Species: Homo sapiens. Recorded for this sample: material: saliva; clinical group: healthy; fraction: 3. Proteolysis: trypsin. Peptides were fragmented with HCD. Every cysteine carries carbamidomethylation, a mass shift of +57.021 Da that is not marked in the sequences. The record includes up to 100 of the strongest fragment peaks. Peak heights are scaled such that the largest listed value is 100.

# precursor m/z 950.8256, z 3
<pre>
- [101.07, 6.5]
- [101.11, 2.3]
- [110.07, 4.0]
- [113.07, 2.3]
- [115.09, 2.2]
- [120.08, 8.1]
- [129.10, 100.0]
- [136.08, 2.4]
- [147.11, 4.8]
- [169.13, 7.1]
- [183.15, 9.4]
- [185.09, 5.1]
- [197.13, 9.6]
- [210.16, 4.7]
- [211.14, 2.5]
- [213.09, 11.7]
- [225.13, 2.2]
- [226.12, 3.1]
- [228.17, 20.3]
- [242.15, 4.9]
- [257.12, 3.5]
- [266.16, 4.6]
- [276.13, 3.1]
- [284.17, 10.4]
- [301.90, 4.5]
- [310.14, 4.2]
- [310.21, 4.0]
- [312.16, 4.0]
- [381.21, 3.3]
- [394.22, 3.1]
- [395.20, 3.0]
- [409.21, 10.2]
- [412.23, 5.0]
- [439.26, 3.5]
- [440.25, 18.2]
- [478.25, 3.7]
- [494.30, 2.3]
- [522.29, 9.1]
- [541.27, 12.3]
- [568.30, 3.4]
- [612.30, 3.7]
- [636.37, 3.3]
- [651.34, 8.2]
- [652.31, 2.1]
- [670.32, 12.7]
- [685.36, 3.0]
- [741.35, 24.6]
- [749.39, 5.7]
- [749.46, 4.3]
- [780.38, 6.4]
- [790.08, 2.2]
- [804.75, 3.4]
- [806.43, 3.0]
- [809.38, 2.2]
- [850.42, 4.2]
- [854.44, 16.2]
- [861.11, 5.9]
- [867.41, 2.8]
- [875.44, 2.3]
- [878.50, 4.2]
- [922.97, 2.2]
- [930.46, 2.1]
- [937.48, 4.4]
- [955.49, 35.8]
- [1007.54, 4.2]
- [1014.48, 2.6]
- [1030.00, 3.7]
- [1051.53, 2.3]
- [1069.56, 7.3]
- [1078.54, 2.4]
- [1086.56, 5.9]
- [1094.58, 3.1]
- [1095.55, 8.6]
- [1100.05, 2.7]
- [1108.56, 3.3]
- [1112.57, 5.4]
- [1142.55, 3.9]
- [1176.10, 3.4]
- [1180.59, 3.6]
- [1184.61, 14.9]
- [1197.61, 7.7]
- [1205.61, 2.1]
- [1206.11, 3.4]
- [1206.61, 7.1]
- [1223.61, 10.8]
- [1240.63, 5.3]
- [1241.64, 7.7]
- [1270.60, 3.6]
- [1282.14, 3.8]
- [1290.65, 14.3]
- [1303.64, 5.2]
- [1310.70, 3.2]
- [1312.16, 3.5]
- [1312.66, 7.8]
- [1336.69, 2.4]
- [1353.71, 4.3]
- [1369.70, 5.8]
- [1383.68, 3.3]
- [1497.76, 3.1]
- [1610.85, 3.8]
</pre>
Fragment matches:
129.10,y(1)-H2O
955.49,y(8)
741.35,y(6)
228.17,b(2)
440.25,b(4)
854.44,y(7)
670.32,y(5)
541.27,y(4)
213.09,int PD
284.17,y(2)
409.21,int VPDP
197.13,int VP
522.29,int PDPVL
1095.55,y(9)-NH3
651.34,int PDPVLE
120.08,immonium F
1312.66,y(22)²⁺ iso1
1197.61,y(20)-NH3²⁺
1241.64,b(11)
169.13,int VP-CO
1206.61,y(20)²⁺ iso1
101.07,immonium Q
1369.70,b(12)
749.39,b(13)²⁺
1112.57,y(9)
1240.63,y(10)
1303.64,y(22)-NH3²⁺
185.09,int PD-CO
412.23,y(3)
242.15,int QL
147.11,y(1)
210.16,b(2)-H2O
266.16,y(2)-H2O
937.48,y(8)-H2O
749.46,b(7)
1353.71,y(11)
1007.54,b(9)
310.14,int PDP
878.50,b(8)
110.07,immonium H
312.16,int VPD
310.21,int PVL
1610.85,b(14)
478.25,y(8)²⁺
612.30,y(10)-NH3²⁺
439.26,int PVLE
257.12,int QQ
1312.16,y(22)²⁺
1206.11,y(20)²⁺
568.30,int PVLEE
636.37,b(6)
1094.58,b(10)
276.13,int FQ
394.22,y(3)-H2O
1497.76,b(13)
685.36,b(12)²⁺
395.20,y(3)-NH3
211.14,b(2)-NH3
1336.69,y(11)-NH3
101.11,a(1)
652.31,y(5)-H2O
Match: KVPDPVLEESFQQLQR[+0.9840]TLAEEQHK
Confidence: 0.99
Molecular formula: C125H200N34O42; Residues the ladder does not order: K1-V2, P3-D4, P5-V6